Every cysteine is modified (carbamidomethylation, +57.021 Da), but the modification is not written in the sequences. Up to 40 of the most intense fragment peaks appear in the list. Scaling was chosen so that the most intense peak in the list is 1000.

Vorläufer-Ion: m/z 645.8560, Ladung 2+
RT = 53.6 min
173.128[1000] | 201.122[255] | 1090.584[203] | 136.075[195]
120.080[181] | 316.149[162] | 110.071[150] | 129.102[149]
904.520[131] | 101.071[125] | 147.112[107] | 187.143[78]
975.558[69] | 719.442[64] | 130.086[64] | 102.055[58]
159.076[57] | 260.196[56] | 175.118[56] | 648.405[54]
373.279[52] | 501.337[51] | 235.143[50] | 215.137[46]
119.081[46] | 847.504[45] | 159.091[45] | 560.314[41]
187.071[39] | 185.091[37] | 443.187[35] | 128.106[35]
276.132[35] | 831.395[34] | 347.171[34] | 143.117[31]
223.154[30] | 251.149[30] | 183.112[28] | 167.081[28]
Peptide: TVDAGGAAFQLLK
Confidence: 0.99
Competing matches: none
Modified residues: none | Molecular formula: C58H95N15O18 | Theoretical neutral mass: 1289.6980 Da | Share of listed intensity explained: 74% | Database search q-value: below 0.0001 | From protein: RNA helicase (PHATRDRAFT_27821, B7G0R3) | Order not fixed by the main ion series: T1-V2, G6-A7
Identified fragments: 101.071 imm. Q, 120.080 imm. F, 129.102 y1-H2O, 130.086 y1-NH3, 147.112 y1, 159.076 DA-CO internal, 173.128 a2, 183.112 b2-H2O, 187.071 DA internal, 201.122 b2, 260.196 y2, 276.132 FQ internal, 316.149 b3, 347.171 AFQ internal, 373.279 y3, 501.337 y4, 648.405 y5, 719.442 y6, 847.504 y8, 904.520 y9, 975.558 y10, 1090.584 y11

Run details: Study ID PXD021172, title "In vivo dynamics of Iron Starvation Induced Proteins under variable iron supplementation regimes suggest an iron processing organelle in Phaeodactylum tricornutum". The sample was sourced from Phaeodactylum tricornutum. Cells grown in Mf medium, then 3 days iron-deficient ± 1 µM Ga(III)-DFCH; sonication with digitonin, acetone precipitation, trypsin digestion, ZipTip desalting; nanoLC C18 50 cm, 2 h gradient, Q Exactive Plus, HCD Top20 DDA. Protease for the digest: trypsin. The mass spectrometer used for acquisition was Q Exactive Plus.